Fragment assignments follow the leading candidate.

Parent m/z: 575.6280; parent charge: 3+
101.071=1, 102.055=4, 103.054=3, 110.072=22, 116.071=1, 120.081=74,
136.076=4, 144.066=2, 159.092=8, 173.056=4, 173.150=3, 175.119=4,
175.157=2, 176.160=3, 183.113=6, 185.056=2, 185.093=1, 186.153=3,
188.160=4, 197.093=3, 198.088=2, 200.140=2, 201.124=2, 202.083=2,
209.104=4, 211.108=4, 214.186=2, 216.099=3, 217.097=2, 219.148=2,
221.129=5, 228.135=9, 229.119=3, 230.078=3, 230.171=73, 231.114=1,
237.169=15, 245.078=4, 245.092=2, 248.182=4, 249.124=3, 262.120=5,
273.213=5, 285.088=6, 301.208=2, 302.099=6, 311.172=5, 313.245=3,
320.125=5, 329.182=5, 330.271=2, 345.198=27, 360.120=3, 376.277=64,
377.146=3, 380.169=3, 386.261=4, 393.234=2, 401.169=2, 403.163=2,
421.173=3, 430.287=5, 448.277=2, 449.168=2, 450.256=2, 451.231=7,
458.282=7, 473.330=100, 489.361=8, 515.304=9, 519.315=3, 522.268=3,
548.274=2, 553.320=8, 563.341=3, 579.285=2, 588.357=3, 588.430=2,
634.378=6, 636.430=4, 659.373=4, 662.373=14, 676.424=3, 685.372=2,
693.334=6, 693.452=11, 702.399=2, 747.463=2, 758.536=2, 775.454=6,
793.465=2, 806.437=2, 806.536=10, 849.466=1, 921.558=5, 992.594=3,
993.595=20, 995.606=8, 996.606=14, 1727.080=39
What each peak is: 102.06 [imm E], 120.08 [imm F], 200.14 [a2], 211.11 [b2-NH3], 228.14 [b2], 230.17 [tag ion], 237.17 [y2 2+], 302.10 [int(GDE)], 311.17 [b3-H2O], 320.13 [int(FGD)], 329.18 [b3], 376.28 [y1], 377.15 [int(FND)], 401.17 [int(GDEV)], 421.17 [int(TFGD)], 449.17 [int(FGDE)], 473.33 [y2], 588.36 [y3], 685.37 [y4-NH3], 702.40 [y4], 849.47 [y5]
Likeliest peptide: LNTFGDEVFNDPK[+229.1629]
Confidence in the match: firm
Alternatives: -
Modified residues: a TMT 6/10/11-plex tag on K13
Precursor error: +0.1 ppm
Explained intensity: 48%
Bonds covered: 7 of 12
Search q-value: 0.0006
From protein: Laminin subunit gamma-1 (LAMC1, P11047)
Neutral mass: 1723.862 Da

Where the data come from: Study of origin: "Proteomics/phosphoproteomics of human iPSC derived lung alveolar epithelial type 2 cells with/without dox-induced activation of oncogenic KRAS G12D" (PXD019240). Taxon: Homo sapiens. Sample conditions: strain: iPSC line with NKX2-1 GFP and SFTPC tdTomato reporters; material: iPSC-derived alveolar epithelial type 2 cells; genotype: doxycycline-inducible KRAS G12D in AAVS1; extract: whole proteome; tmt mix: doxycycline vs vehicle. Peptides were produced with trypsin as the protease. What were the spectra measured on? Q Exactive HF-X. These are deconvoluted peaks, so an ion of higher charge, the precursor included, can appear at its 1+ m/z.